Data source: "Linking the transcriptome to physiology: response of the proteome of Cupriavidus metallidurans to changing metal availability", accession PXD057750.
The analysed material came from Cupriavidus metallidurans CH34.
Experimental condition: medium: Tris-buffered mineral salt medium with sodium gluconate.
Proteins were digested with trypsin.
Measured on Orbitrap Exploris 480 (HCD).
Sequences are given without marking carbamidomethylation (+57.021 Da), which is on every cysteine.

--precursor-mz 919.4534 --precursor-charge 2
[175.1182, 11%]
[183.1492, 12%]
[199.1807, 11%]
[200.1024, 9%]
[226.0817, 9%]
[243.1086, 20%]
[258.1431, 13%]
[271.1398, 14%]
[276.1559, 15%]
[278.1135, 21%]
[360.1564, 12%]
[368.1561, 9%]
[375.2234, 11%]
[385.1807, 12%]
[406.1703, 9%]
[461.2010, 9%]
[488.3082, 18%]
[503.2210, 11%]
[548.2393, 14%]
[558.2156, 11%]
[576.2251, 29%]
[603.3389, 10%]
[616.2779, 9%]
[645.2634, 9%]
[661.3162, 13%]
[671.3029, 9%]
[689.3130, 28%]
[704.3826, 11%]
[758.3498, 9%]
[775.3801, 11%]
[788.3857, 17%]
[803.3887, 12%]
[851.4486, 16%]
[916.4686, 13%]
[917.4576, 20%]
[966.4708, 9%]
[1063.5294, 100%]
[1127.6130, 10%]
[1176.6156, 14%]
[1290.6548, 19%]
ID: AAQNYNLPDFTDLVEK - 99%
Modifications: none
Chemical formula: C82H124N20O28
Bond coverage: 12 of 15
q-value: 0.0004
Protein match: Probable periplasmic serine endoprotease DegP-like (mucD, Q1LKM7)
Location: 33-48
Organism: Cupriavidus metallidurans
Annotated peaks: int AQ at 200.1024, int QN at 243.1086, y2-H2O at 258.1431, b3 at 271.1398, y2 at 276.1559, int NY at 278.1135, int PDF at 360.1564, b4-NH3 at 368.1561, y3 at 375.2234, b4 at 385.1807, int QNY at 406.1703, int PDFT at 461.2010, y4 at 488.3082, b5 at 548.2393, int PDFTD at 576.2251, y5 at 603.3389, b6-NH3 at 645.2634, int PDFTDL at 689.3130, y6 at 704.3826, b7-NH3 at 758.3498, b7 at 775.3801, y7 at 851.4486, y8 at 966.4708, y9 at 1063.5294, y10 at 1176.6156, y11 at 1290.6548